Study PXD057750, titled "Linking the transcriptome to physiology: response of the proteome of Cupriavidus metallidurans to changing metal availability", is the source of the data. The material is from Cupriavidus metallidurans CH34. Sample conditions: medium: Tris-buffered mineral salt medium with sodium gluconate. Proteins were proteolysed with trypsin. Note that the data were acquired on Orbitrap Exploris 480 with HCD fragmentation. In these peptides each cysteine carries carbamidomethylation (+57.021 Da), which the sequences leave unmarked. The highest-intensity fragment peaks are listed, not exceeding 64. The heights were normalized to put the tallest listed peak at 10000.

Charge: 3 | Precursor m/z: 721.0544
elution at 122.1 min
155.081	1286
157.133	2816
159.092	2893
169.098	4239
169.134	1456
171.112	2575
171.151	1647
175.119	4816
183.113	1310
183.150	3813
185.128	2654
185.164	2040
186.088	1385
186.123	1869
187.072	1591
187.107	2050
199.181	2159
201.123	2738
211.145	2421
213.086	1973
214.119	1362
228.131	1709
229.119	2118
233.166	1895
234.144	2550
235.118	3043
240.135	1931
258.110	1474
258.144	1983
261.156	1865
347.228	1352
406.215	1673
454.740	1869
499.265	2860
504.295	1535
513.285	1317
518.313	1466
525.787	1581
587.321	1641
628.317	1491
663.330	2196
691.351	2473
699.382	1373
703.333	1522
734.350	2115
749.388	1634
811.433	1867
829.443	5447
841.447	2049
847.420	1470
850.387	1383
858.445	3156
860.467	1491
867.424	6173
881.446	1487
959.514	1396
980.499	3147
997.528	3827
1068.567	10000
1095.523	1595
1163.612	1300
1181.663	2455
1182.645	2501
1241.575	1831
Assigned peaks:
mz,ion
234.144,y2 +SK
347.228,y3 +L
663.330,y6 +SND
867.424,y8 +FG
980.499,y9 +L
829.443,b9
997.528,b11 +PA
499.265,b11^2
1068.567,b12 +A
1181.663,b13 +I
703.333,y7-NH3
850.387,y8-NH3
811.433,b9-H2O
406.215,b9-H2O^2
454.740,b10-H2O^2
525.787,b12-H2O^2
841.447,b18-H2O^2
240.135,internal PAA
258.144,internal LGS
Possible peptides:
* KLDGALGSSPAAILFGSNDLSK (prob. 90%)
Modifications: none
Elemental formula: C95H157N25O32
Calculated mass: 2160.1426 Da
Precursor error: -0.6 ppm
Matched intensity: 38%
Cleavages seen: 8 of 21
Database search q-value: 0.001
Neutral mass: 2160.141 Da
Order taken from the database: K1-S9, P10-A11, F15-G16, S17-D19, S21-K22